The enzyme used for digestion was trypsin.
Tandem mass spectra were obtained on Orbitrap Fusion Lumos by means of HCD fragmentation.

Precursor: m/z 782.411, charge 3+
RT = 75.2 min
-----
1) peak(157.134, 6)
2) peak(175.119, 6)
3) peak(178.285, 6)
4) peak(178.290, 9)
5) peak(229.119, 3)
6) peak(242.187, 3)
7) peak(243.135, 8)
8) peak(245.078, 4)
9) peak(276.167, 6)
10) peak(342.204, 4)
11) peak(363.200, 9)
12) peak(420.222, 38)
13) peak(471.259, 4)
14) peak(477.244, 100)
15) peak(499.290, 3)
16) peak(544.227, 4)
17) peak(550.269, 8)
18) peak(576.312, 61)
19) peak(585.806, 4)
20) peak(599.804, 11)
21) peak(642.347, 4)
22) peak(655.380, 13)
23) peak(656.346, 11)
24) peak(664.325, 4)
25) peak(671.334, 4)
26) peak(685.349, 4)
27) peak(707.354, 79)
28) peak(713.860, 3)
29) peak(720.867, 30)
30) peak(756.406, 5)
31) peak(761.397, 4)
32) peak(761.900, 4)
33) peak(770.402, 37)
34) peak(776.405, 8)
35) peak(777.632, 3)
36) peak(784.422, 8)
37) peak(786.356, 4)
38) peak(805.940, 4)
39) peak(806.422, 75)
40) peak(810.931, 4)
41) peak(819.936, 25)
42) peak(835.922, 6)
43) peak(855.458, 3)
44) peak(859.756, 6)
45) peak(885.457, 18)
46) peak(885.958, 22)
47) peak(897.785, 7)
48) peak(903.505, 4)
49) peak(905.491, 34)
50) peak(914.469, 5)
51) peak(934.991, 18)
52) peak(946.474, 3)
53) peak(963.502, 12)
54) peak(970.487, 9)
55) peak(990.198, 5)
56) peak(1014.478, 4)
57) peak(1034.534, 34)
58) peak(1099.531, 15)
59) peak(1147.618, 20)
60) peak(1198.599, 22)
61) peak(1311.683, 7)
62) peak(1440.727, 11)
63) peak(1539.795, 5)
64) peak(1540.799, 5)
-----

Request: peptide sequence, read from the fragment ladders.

Taking the precursor at m/z 782.411 with its charge of 3+, we get a neutral mass of 2344.211 Da.

y series | from C-terminus | start H2O + H+ (19.018):
y1 175.119: +156.101 = R
y2 276.167: +101.048 = T
y3 363.200: +87.033 = S
y4 420.222: +57.022 = G
y5 477.244: +57.022 = G
y6 576.312: +99.068 = V
y7 707.354: +131.042 = M
y8 806.422: +99.068 = V
y9 905.491: +99.069 = V
y10 1034.534: +129.043 = E
y11 1147.618: +113.084 = L/I
Remainder from the last y ion to MH+: 1197.60 = an unread stretch

b-ion series, N-terminus onward, starting at 1.007 (a proton):
b 499.290: +498.283 = an unread stretch
b 655.380: +156.090 = maybe R, or G + V; order not shown
b 784.422: +129.042 = E
b 855.458: +71.036 = A
b 970.487: +115.029 = D
b 1099.531: +129.044 = E
b 1198.599: +99.068 = V
b 1311.683: +113.084 = L/I
b 1440.727: +129.044 = E
b 1539.795: +99.068 = V

These steps get as far as [gap 498.283][gap 156.090]EADEVLEVVMVGGSTR, leaving the gaps open. Any L could be I.

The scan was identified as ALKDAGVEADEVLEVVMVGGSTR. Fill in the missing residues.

ALKDA weighs 498.280, for the gap of 498.283.
GV weighs 156.090, for the gap of 156.090.
Calculated mass 2344.194 Da; observed 2344.211 Da.

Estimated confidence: confident, 99%
What each peak is: 477.244 = y5, 707.354 = y7, 806.422 = y8, 576.312 = y6, 420.222 = y4, 770.402 = b15++, 1034.534 = y10, 905.491 = y9, 720.867 = b14++, 819.936 = b16++, 885.958 = b17++ isotope, 1198.599 = b12, 1147.618 = y11, 885.457 = b17++, 934.991 = b18++, 1099.531 = b11, 655.380 = b7, 963.502 = b19++, 1440.727 = b14, 656.346 = b13++, 599.804 = b12++, 363.200 = y3, 970.487 = b10, 550.269 = b11++, 776.405 = prec-H2O+++, 784.422 = b8, 243.135 = internal-LE, 1311.683 = b13, 276.167 = y2, 157.134 = a2, 175.119 = y1, 1540.799 = b15 isotope, 1539.795 = b15, 761.900 = b15-H2O++ isotope, 761.397 = b15-H2O++, 810.931 = b16-H2O++, 342.204 = internal-EVL, 245.078 = internal-DE, 855.458 = b9, 229.119 = internal-VE, 242.187 = internal-LK, 499.290 = b5